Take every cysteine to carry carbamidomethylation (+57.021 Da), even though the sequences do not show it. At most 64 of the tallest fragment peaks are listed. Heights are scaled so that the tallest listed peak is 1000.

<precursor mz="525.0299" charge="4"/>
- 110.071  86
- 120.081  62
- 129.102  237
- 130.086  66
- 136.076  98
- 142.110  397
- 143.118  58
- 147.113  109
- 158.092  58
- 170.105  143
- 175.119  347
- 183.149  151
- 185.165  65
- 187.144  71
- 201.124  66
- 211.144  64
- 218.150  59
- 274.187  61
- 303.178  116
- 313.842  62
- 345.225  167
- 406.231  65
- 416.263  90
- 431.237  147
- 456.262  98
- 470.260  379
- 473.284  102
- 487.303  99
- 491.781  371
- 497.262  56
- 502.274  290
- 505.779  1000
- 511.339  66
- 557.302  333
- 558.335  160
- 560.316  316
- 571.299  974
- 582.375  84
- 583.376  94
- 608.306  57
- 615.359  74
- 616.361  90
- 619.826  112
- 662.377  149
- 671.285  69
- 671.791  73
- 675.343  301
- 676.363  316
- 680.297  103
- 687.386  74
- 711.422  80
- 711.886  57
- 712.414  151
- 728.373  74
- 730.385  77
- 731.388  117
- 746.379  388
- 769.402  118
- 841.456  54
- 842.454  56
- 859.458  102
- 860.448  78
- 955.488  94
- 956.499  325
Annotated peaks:
y1 +R	175.119
y2 +V	274.187
y3 +A	345.225
y4 +Q	473.284
y5 +S	560.316
y6 +D	675.343
y7 +A	746.379
y8 +L	859.458
b6++	406.231
b7++ +Q	470.260
b7+++	313.842
b8++ +A	505.779
b9++ +M	571.299
b10++ +P	619.826
b11++ +L	676.363
b12++ +A	711.886
b13++ +D	769.402
y1-NH3	158.092
y4-NH3	456.262
y7-H2O	728.373
y8-H2O	841.456
b8-NH3++	497.262
PL-CO internal	183.149
PL internal	211.144
y8-H2O 13C	842.454
Candidate sequences:
1) RRQEQIQAMPLADSQAVR	0.99
PTMs: none; Molecular formula: C86H149N31O28S; Theoretical neutral mass: 2096.0909 Da; Mass error: -0.2 ppm; Matched intensity: 52%; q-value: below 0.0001; Observed mass: 2096.090 Da

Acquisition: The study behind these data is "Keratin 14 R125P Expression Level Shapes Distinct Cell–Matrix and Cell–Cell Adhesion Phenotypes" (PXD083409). This sample is of Homo sapiens origin. Proteins were cut into peptides with trypsin. Acquisition instrument: Q Exactive HF.